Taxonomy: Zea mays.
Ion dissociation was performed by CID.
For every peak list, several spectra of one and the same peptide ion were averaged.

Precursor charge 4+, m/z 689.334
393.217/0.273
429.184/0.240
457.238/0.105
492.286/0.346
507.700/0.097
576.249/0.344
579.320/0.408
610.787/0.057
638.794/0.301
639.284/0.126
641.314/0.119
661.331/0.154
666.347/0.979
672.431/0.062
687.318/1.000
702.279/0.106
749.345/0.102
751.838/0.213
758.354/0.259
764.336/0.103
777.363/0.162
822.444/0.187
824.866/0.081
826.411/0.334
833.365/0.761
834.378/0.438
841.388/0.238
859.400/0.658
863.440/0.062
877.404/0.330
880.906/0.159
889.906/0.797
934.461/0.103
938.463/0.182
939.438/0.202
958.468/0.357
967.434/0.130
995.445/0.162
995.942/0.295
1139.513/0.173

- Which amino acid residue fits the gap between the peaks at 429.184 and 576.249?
  Observed 147.065, residue mass 147.068, matched to phenylalanine (F).

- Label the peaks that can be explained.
  393.217: y3; 492.286: y4; 579.320: y5; 666.347: y6; 822.444: y8; 1139.513: y11; 638.794: y12(2+); 687.318: y13(2+); 751.838: y14(2+); 833.365: y15(2+); 889.906: y16(2+); 939.438: y17(2+); 429.184: b4; 576.249: b5; 877.404: b8; 995.445: b18(2+); 824.866: y15-17(2+); 880.906: y16-18(2+); 758.354: b7-18; 859.400: b8-18; 958.468: b9-18; 995.942: b18(2+)+i

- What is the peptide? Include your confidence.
  AGHYFLSTVIYEPHSDDGVSSVAFR
Confidence in the match: 99%

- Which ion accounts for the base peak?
  It is y13(2+) at m/z 687.318: the last 13 residues (PHSDDGVSSVAFR), charge 2+.